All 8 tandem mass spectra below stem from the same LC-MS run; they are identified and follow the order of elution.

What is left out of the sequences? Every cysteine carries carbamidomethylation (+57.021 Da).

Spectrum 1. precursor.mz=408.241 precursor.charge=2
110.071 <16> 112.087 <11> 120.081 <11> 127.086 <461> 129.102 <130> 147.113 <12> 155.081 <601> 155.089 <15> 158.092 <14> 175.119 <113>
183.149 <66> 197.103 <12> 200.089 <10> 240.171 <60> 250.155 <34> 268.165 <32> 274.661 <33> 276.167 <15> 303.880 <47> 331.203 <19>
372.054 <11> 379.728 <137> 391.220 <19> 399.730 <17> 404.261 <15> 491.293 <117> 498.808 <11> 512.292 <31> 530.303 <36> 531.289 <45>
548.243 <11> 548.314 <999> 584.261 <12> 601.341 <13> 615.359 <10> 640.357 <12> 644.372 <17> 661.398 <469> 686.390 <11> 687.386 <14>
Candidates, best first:
#1 GPIGSKTR [high, 99%]
Chemical formula: C34H62N12O11
Share of listed intensity explained: 87%
From protein: ATP synthase F(1) complex subunit alpha, mitochondrial (ATP5F1A, P25705)
Peak annotations:
* 112.09 = Imm-R-NH3
* 127.09 = a2
* 155.08 = b2
* 158.09 = y1-NH3
* 175.12 = y1
* 240.17 = a3
* 250.16 = b3-H2O
* 268.17 = b3
* 274.66 = y5++
* 276.17 = y2
* 331.20 = y6++
* 379.73 = y7++
* 399.73 = prec-NH3++
* 404.26 = y3
* 491.29 = y4
* 530.30 = y5-H2O
* 531.29 = y5-NH3
* 548.31 = y5
* 644.37 = y6-NH3
* 661.40 = y6

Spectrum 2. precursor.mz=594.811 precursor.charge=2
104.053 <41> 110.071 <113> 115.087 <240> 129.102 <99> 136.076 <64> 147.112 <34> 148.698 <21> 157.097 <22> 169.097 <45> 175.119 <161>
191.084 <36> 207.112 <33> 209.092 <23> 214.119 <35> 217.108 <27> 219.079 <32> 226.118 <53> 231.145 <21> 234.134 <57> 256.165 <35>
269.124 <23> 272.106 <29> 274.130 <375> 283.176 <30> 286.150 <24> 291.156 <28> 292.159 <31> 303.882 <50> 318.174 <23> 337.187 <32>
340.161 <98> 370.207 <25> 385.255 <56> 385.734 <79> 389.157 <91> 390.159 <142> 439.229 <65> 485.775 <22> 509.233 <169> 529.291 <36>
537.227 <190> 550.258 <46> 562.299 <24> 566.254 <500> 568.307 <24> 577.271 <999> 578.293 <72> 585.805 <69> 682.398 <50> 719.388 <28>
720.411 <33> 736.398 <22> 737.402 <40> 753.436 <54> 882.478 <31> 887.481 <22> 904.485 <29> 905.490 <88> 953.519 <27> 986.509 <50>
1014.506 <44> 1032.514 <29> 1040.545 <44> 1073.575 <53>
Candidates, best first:
#1 MSAEASARPLR [high, 99%]
Chemical formula: C48H85N17O16S
Share of listed intensity explained: 17%
From protein: Dynactin subunit 1 (DCTN1, Q14203)
Peak annotations:
* 104.05 = Imm-M
* 175.12 = y1
* 191.08 = a2
* 219.08 = b2
* 272.11 = b3-H2O
* 385.26 = y3
* 385.73 = y7++
* 485.78 = y9++
* 529.29 = y10++
* 585.81 = prec-H2O++
* 682.40 = y6-NH3
* 753.44 = y7-NH3
* 882.48 = y8-NH3
* 953.52 = y9-NH3
* 986.51 = a10
* 1014.51 = b10
* 1040.55 = y10-NH3

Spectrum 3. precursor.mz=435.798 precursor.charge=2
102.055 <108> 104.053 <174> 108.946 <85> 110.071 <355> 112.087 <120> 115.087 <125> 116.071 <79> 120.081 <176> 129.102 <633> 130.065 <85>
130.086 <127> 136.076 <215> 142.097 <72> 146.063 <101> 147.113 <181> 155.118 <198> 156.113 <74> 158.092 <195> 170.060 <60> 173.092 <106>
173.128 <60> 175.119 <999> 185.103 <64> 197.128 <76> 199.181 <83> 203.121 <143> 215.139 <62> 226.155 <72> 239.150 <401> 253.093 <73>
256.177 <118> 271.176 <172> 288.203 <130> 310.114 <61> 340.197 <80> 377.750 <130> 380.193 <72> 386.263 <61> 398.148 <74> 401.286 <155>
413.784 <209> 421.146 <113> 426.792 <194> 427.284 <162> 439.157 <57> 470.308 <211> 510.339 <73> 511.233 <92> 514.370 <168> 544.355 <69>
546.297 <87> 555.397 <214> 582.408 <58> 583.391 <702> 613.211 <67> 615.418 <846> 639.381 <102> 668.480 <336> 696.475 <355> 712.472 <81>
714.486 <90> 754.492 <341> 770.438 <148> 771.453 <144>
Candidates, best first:
#1 VRTIIIR [high, 99%]
Chemical formula: C39H75N13O9
Share of listed intensity explained: 55%
From protein: Methylglutaconyl-CoA hydratase, mitochondrial (AUH, Q13825)
Peak annotations:
* 112.09 = Imm-R-NH3
* 158.09 = y1-NH3
* 175.12 = y1
* 197.13 = internal-TI-H2O
* 215.14 = internal-TI
* 239.15 = b2-NH3
* 256.18 = b2
* 271.18 = y2-NH3
* 288.20 = y2
* 340.20 = b3-NH3
* 377.75 = y6-NH3++
* 386.26 = y6++
* 401.29 = y3
* 426.79 = prec-H2O++
* 427.28 = prec-NH3++
* 470.31 = b4
* 514.37 = y4
* 555.40 = a5
* 583.39 = b5
* 615.42 = y5
* 668.48 = a6
* 696.48 = b6
* 754.49 = y6-NH3

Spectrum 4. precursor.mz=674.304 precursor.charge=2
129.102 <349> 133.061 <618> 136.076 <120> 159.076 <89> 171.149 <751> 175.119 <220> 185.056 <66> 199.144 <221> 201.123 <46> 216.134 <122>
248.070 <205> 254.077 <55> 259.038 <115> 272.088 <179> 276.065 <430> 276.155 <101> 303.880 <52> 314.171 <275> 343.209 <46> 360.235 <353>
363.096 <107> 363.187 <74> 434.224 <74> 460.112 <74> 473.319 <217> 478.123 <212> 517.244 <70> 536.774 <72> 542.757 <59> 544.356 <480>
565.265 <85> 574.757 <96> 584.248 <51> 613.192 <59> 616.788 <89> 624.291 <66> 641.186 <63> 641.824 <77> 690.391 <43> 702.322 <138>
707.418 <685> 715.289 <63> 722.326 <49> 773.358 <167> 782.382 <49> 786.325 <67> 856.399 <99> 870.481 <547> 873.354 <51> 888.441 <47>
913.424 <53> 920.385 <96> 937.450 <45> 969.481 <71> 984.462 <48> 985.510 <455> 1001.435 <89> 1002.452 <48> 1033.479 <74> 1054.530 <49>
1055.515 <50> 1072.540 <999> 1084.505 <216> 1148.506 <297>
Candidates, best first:
#1 DCSDYYAIGKR [high, 99%]
Chemical formula: C57H86N16O20S
Share of listed intensity explained: 51%
From protein: Fibroleukin (FGL2, Q14314)
Peak annotations:
* 136.08 = Imm-Y
* 175.12 = y1
* 248.07 = a2
* 276.07 = b2
* 343.21 = y3-NH3
* 360.24 = y3
* 363.10 = b3
* 460.11 = b4-H2O
* 473.32 = y4
* 478.12 = b4
* 536.77 = y9++
* 544.36 = y5
* 613.19 = a5
* 616.79 = y10++
* 641.19 = b5
* 690.39 = y6-NH3
* 707.42 = y6
* 870.48 = y7
* 985.51 = y8
* 1054.53 = y9-H2O
* 1055.52 = y9-NH3
* 1072.54 = y9
Looks chimeric with: VVDLM(+15.99)AHMASKE [z=2] - b2 199.14, y2 276.16, b3 314.17, y3 363.19, y4 434.22, y5 565.27, y6 702.32, y7 773.36, b7 782.38, b8 913.42, b9 984.46, y9 1033.48, y10 1148.51

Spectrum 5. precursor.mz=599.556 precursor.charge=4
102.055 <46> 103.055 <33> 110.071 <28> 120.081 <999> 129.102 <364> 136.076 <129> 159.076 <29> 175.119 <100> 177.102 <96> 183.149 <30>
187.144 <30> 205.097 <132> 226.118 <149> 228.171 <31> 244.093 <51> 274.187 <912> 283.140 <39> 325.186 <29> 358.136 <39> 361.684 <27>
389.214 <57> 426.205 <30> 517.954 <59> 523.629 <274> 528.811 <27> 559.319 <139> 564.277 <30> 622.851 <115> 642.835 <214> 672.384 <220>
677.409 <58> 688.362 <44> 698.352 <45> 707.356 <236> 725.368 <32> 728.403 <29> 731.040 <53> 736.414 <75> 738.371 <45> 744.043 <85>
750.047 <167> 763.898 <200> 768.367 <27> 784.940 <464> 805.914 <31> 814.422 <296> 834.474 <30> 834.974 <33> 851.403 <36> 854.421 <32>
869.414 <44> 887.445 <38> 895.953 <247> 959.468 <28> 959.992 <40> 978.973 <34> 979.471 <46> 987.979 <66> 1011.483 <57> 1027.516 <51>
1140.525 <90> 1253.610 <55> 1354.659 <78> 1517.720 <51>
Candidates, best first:
#1 FGTGNKYTLETRPNQEGIDVR [high, 99%]
Chemical formula: C103H163N31O35
Share of listed intensity explained: 60%
From protein: Insulin-degrading enzyme (IDE, P14735)
Peak annotations:
* 102.06 = Imm-E
* 120.08 = Imm-F
* 136.08 = Imm-Y
* 159.08 = internal-GT
* 175.12 = y1
* 177.10 = a2
* 205.10 = b2
* 274.19 = y2
* 389.21 = y3
* 426.21 = b8-H2O++
* 559.32 = y5
* 642.84 = y11++
* 688.36 = y6
* 698.35 = y12-H2O++
* 707.36 = y12++
* 731.04 = y19+++
* 750.05 = y20+++
* 763.90 = y13++
* 768.37 = b7
* 805.91 = y14-NH3++
* 814.42 = y14++
* 851.40 = b8-H2O
* 854.42 = b15++
* 869.41 = b8
* 887.45 = y15-NH3++
* 895.95 = y15++
* 959.99 = y16++
* 1027.52 = y9

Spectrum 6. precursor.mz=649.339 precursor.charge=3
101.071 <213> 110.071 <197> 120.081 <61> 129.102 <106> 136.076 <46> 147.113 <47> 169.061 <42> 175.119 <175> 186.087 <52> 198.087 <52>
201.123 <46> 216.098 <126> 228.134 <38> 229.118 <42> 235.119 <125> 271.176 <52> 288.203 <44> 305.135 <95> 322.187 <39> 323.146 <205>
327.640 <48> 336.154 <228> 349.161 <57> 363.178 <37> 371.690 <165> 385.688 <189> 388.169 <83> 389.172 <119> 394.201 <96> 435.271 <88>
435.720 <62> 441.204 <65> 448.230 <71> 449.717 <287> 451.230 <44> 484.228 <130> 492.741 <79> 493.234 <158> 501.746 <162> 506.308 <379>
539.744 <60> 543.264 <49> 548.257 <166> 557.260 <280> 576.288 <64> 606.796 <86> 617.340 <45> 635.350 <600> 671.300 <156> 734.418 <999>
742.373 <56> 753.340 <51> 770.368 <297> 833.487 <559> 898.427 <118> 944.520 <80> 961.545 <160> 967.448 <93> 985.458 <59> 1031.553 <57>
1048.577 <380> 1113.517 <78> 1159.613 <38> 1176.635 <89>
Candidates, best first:
#1 ANHPHNVQSQVVEAFIR [high, 99%]
Chemical formula: C85H132N28O25
Share of listed intensity explained: 87%
From protein: Death domain-containing protein CRADD (CRADD, P78560)
Peak annotations:
* 101.07 = Imm-Q
* 110.07 = Imm-H
* 120.08 = Imm-F
* 169.06 = b2-NH3
* 175.12 = y1
* 186.09 = b2
* 198.09 = internal-QS-H2O
* 201.12 = internal-VE-CO
* 216.10 = internal-QS
* 228.13 = internal-VQ
* 229.12 = internal-VE
* 235.12 = internal-HP
* 271.18 = y2-NH3
* 288.20 = y2
* 305.14 = b3-H2O
* 323.15 = b3
* 327.64 = b6-NH3++
* 336.15 = b6++
* 349.16 = internal-NHP
* 385.69 = b7++
* 435.27 = y3
* 441.20 = b8-NH3++
* 448.23 = internal-PHNV
* 449.72 = b8++
* 484.23 = b9-H2O++
* 493.23 = b9++
* 506.31 = y4
* 548.26 = b10-H2O++
* 557.26 = b5
* 576.29 = internal-PHNVQ
* 606.80 = b11++
* 617.34 = y5-H2O
* 635.35 = y5
* 671.30 = b6
* 734.42 = y6
* 742.37 = a7
* 753.34 = b7-NH3
* 770.37 = b7
* 833.49 = y7
* 898.43 = b8
* 944.52 = y8-NH3
* 961.55 = y8
* 967.45 = b9-H2O
* 985.46 = b9
* 1031.55 = y9-NH3
* 1048.58 = y9
* 1113.52 = b10
* 1159.61 = y10-NH3
* 1176.64 = y10

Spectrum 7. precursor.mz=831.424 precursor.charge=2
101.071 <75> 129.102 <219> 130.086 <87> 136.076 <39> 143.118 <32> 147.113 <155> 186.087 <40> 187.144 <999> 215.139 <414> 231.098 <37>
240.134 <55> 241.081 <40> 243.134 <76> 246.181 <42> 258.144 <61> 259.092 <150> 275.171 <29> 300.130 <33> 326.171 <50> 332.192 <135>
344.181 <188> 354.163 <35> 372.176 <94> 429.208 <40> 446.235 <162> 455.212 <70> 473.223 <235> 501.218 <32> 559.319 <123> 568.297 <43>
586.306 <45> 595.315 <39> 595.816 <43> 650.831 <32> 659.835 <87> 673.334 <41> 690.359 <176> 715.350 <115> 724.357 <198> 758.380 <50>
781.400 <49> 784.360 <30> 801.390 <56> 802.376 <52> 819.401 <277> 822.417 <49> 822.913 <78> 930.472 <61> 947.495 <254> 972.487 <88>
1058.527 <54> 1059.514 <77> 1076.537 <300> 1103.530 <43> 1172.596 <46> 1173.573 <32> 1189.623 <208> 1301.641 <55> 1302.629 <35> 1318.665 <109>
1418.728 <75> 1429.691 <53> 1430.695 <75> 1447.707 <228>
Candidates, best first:
#1 TIEELEKEMLNGQK [high, 99%]
Chemical formula: C70H120N18O26S
Share of listed intensity explained: 94%
From protein: Glycerol-3-phosphate dehydrogenase 1-like protein (GPD1L, Q8N335)
Peak annotations:
* 101.07 = Imm-Q
* 129.10 = y1-H2O
* 130.09 = y1-NH3
* 147.11 = y1
* 186.09 = internal-GQ
* 187.14 = a2
* 215.14 = b2
* 231.10 = internal-EE-CO
* 241.08 = internal-EE-H2O
* 243.13 = internal-IE
* 258.14 = y2-NH3
* 259.09 = internal-EE
* 275.17 = y2
* 300.13 = internal-NGQ
* 326.17 = b3-H2O
* 332.19 = y3
* 344.18 = b3
* 354.16 = internal-IEE-H2O
* 372.18 = internal-IEE
* 429.21 = y4-NH3
* 446.24 = y4
* 455.21 = b4-H2O
* 473.22 = b4
* 501.22 = internal-EELE
* 559.32 = y5
* 568.30 = b5-H2O
* 586.31 = b5
* 595.32 = y10++
* 595.82 = y10++ isotope
* 650.83 = y11-H2O++
* 659.84 = y11++
* 673.33 = y6-NH3
* 690.36 = y6
* 715.35 = b6
* 724.36 = y12++
* 801.39 = y7-H2O
* 802.38 = y7-NH3
* 819.40 = y7
* 822.42 = prec-H2O++
* 822.91 = prec-NH3++
* 930.47 = y8-NH3
* 947.50 = y8
* 972.49 = b8
* 1058.53 = y9-H2O
* 1059.51 = y9-NH3
* 1076.54 = y9
* 1103.53 = b9
* 1172.60 = y10-NH3
* 1189.62 = y10
* 1301.64 = y11-NH3
* 1318.67 = y11
* 1429.69 = y12-H2O
* 1430.70 = y12-H2O isotope
* 1447.71 = y12

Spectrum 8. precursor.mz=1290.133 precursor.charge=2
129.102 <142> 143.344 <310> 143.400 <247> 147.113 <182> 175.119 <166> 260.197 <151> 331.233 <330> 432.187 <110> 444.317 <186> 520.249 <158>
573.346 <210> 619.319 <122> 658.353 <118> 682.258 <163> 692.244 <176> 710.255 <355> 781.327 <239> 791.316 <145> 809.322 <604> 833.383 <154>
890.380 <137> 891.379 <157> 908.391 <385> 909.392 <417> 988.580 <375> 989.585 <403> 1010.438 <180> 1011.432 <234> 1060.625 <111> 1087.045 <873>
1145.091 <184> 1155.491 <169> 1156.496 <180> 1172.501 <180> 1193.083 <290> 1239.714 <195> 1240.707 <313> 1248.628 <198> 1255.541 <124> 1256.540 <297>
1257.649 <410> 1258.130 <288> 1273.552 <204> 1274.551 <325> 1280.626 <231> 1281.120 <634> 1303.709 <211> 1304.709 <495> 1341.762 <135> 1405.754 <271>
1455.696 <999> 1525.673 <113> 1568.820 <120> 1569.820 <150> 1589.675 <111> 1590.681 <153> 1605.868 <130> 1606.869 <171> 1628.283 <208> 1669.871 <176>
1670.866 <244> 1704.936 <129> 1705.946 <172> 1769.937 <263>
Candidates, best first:
#1 GHPDLQGQPAEEIFESVGDRELR [fairly high, 90%]
Chemical formula: C110H171N33O39
Share of listed intensity explained: 16%
From protein: Protein ERGIC-53 (LMAN1, P49257)
Peak annotations:
* 175.12 = y1
* 520.25 = b5
* 573.35 = y4
* 833.38 = b8
* 1087.05 = y19++
* 1193.08 = y21++
* 1281.12 = prec-H2O++
Looks chimeric with: ECPEGHVVTYTPM(+15.99)APGNYLIAIK [z=2] - y1 147.11, y2 260.20, y3 331.23, y4 444.32, b6 710.26, b7 809.32, b8 908.39, y9 988.58, b10 1172.50, b11 1273.55, y12 1303.71

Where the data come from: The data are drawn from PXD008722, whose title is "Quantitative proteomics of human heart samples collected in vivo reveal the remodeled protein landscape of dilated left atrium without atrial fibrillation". The sample was obtained from Homo sapiens. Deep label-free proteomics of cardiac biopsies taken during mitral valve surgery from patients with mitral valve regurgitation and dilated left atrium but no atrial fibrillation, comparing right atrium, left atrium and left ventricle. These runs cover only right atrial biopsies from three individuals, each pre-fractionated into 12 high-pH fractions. Conditions of this sample: material: right atrium biopsy; clinical group: mitral valve regurgitation; fraction: 1. Digestion enzyme: trypsin. Which instrument and fragmentation? Q Exactive and HCD.